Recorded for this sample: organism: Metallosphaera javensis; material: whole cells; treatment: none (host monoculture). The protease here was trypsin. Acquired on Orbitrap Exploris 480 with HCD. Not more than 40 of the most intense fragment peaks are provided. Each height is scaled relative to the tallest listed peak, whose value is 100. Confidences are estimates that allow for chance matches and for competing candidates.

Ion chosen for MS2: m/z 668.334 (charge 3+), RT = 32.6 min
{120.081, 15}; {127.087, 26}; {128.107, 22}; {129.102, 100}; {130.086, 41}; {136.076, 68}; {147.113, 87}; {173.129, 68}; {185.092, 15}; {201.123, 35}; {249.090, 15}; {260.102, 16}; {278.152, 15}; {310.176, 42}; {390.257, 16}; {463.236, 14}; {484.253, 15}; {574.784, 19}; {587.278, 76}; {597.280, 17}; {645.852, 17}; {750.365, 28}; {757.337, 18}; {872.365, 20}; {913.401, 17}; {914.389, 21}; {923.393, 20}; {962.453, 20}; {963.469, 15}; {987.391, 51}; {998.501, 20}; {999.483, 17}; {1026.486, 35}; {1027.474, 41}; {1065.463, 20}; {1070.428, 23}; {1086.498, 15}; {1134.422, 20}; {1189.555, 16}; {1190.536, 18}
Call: GPNDTVIIKGEDTM[+15.9949]NLNR [0.60]
Neutral mass: 2001.980 Da
Marked peaks: a2 = 127.087; y10^2 = 597.280; y9 = 1065.463
Apparently also in the isolation window: VTM[+15.9949]DDFM[+15.9949]NAMK [z=2] - y1 = 147.113; b2 = 201.123; y2 = 278.152; y4 = 463.236; y6 = 757.337; y7 = 872.365; y8 = 987.391; y9 = 1134.422